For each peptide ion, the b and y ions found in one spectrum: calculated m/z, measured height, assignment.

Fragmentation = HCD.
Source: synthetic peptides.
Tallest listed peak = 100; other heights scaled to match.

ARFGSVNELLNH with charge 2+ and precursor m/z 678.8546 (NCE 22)
• 156.077  79 [y1]
• 228.146  7 [b2]
• 270.120  64 [y2]
• 383.204  21 [y3]
• 431.214  9 [b8^2+]
• 487.756  9 [b9^2+]
• 496.288  13 [y4]
• 544.298  10 [b10^2+]
• 601.320  6 [b11^2+]
• 618.336  10 [b6]
• 739.373  6 [y6]
• 861.421  23 [b8]
• 974.505  30 [b9]
• 1087.589  72 [b10]
• 1129.564  11 [y10]
• 1201.632  100 [b11]

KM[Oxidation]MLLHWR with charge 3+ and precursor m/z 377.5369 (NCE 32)
• 175.119  88 [y1]
• 249.632  50 [y3^2+]
• 276.138  7 [b2]
• 306.174  14 [y4^2+]
• 361.198  100 [y2]
• 362.716  11 [y5^2+]
• 407.178  5 [b3]
• 428.237  6 [y6^2+]
• 498.257  93 [y3]
• 520.262  8 [b4]
• 611.341  56 [y4]
• 724.425  42 [y5]
• 855.466  7 [y6]

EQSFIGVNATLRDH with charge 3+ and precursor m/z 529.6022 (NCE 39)
• 156.077  100 [y1]
• 258.108  9 [b2]
• 270.648  2 [y4^2+]
• 271.104  10 [y2]
• 321.172  6 [y5^2+]
• 345.140  4 [b3]
• 356.690  5 [y6^2+]
• 413.712  16 [y7^2+]
• 427.205  12 [y3]
• 491.757  13 [y9^2+]
• 540.289  30 [y4]
• 548.299  6 [y10^2+]
• 641.337  49 [y5]
• 712.374  40 [y6]
• 826.417  66 [y7]
• 925.485  7 [y8]
• 982.506  38 [y9]
• 1095.591  6 [y10]

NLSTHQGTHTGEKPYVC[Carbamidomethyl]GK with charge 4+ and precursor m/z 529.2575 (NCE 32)
• 147.113  17 [y1]
• 204.134  11 [y2]
• 228.134  25 [b2]
• 362.178  20 [y6^2+]
• 364.165  19 [y3]
• 463.233  15 [y4]
• 488.733  9 [b9^2+]
• 521.252  28 [y14^3+]
• 566.939  62 [y15^3+]
• 569.782  17 [y10^2+]
• 600.621  16 [y16^3+]
• 629.632  100 [y17^3+]
• 717.346  26 [y13^2+]
• 723.349  45 [y6]
• 781.375  12 [y14^2+]
• 849.904  16 [y15^2+]
• 851.444  10 [y7]

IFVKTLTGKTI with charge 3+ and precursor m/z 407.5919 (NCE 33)
• 132.102  67 [y1]
• 233.150  100 [y2]
• 260.160  5 [y5^2+]
• 261.160  72 [b2]
• 351.731  7 [b6^2+]
• 360.228  9 [b3]
• 361.245  42 [y3]
• 418.266  67 [y4]
• 431.274  93 [y8^2+]
• 480.808  21 [y9^2+]
• 488.323  2 [b4]
• 519.314  87 [y5]
• 545.337  12 [b10^2+]
• 554.342  25 [y10^2+]
• 589.371  21 [b5]
• 632.398  32 [y6]
• 702.455  5 [b6]
• 733.445  80 [y7]
• 861.540  57 [y8]
• 960.609  5 [y9]

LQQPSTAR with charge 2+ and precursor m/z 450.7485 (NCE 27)
• 175.119  10 [y1]
• 242.150  62 [b2]
• 246.156  3 [y2]
• 266.148  4 [y5^2+]
• 347.204  2 [y3]
• 370.208  16 [b3]
• 394.206  10 [y7^2+]
• 434.236  7 [y4]
• 531.289  100 [y5]
• 659.347  85 [y6]

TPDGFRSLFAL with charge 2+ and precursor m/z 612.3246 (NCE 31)
• 132.102  50 [y1]
• 199.108  24 [b2]
• 203.139  59 [y2]
• 314.135  15 [b3]
• 350.207  9 [y3]
• 371.156  3 [b4]
• 381.182  7 [b7^2+]
• 437.725  40 [b8^2+]
• 511.259  42 [b9^2+]
• 546.777  32 [b10^2+]
• 561.801  84 [y10^2+]
• 674.326  4 [b6]
• 706.425  11 [y6]
• 761.358  9 [b7]
• 853.493  12 [y7]
• 874.442  60 [b8]
• 910.515  60 [y8]
• 1021.510  79 [b9]
• 1025.542  100 [y9]
• 1092.547  40 [b10]
• 1122.594  22 [y10]

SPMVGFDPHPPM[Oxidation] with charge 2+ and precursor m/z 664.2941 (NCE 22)
• 185.092  8 [b2]
• 263.106  2 [y2]
• 316.133  23 [b3]
• 360.159  33 [y3]
• 415.201  44 [b4]
• 472.222  12 [b5]
• 572.252  12 [y10^2+]
• 594.270  81 [y5]
• 619.291  10 [b6]
• 620.778  10 [y11^2+]
• 709.297  12 [y6]
• 734.318  50 [b7]
• 856.366  14 [y7]
• 913.387  100 [y8]
• 968.429  16 [b9]
• 1012.456  32 [y9]
• 1143.496  12 [y10]

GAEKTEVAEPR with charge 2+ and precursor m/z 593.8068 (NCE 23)
• 129.066  4 [b2]
• 258.108  6 [b3]
• 272.172  100 [y2]
• 386.203  16 [b4]
• 401.209  14 [y7^2+]
• 401.214  14 [y3]
• 465.256  28 [y8^2+]
• 472.251  20 [y4]
• 487.251  11 [b5]
• 529.777  22 [y9^2+]
• 565.296  5 [y10^2+]
• 571.320  23 [y5]
• 616.294  14 [b6]
• 700.362  23 [y6]
• 715.362  11 [b7]
• 786.399  8 [b8]
• 801.410  66 [y7]
• 915.442  69 [b9]
• 929.505  7 [y8]
• 1058.548  2 [y9]

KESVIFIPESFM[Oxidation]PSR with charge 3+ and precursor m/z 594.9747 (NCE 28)
• 175.119  1 [y1]
• 180.106  1 [y3^2+]
• 253.623  1 [y4^2+]
• 258.145  2 [b2]
• 262.151  1 [y2]
• 279.168  1 [b5^2+]
• 327.157  1 [y5^2+]
• 345.177  1 [b3]
• 352.703  2 [b6^2+]
• 359.204  11 [y3]
• 370.673  1 [y6^2+]
• 409.245  1 [b7^2+]
• 444.245  2 [b4]
• 457.771  1 [b8^2+]
• 483.721  100 [y8^2+]
• 506.239  6 [y4]
• 522.292  1 [b9^2+]
• 540.263  3 [y9^2+]
• 557.329  16 [b5]
• 565.808  1 [b10^2+]
• 653.308  6 [y5]
• 704.398  57 [b6]
• 740.340  21 [y6]
• 817.482  34 [b7]
• 869.382  10 [y7]
• 966.435  48 [y8]
• 1043.577  1 [b9]
• 1079.519  1 [y9]
• 1130.609  1 [b10]
• 1226.587  1 [y10]
• 1277.678  1 [b11]
• 1424.713  1 [b12]

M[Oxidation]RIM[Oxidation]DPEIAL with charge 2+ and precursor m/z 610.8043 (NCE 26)
• 132.102  12 [y1]
• 203.139  38 [y2]
• 316.223  2 [y3]
• 388.675  5 [b6^2+]
• 453.196  33 [b7^2+]
• 509.738  38 [b8^2+]
• 542.318  2 [y5]
• 545.257  23 [b9^2+]
• 564.263  6 [b4]
• 679.290  19 [b5]
• 776.343  2 [b6]
• 905.386  100 [b7]
• 1018.470  56 [b8]
• 1089.507  12 [b9]

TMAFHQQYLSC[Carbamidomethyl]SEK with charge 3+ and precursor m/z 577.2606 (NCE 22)
• 147.113  1 [y1]
• 233.095  12 [b2]
• 304.133  2 [b3]
• 305.629  1 [y5^2+]
• 362.171  1 [y6^2+]
• 422.692  1 [b7^2+]
• 504.224  3 [b8^2+]
• 523.218  1 [y4]
• 560.766  1 [b9^2+]
• 571.761  1 [y9^2+]
• 588.260  1 [b5]
• 610.250  7 [y5]
• 640.290  7 [y10^2+]
• 713.825  9 [y11^2+]
• 716.318  1 [b6]
• 723.334  5 [y6]
• 749.343  100 [y12^2+]
• 814.863  11 [y13^2+]
• 844.377  2 [b7]
• 886.398  3 [y7]
• 1007.440  1 [b8]
• 1014.456  1 [y8]
• 1142.515  1 [y9]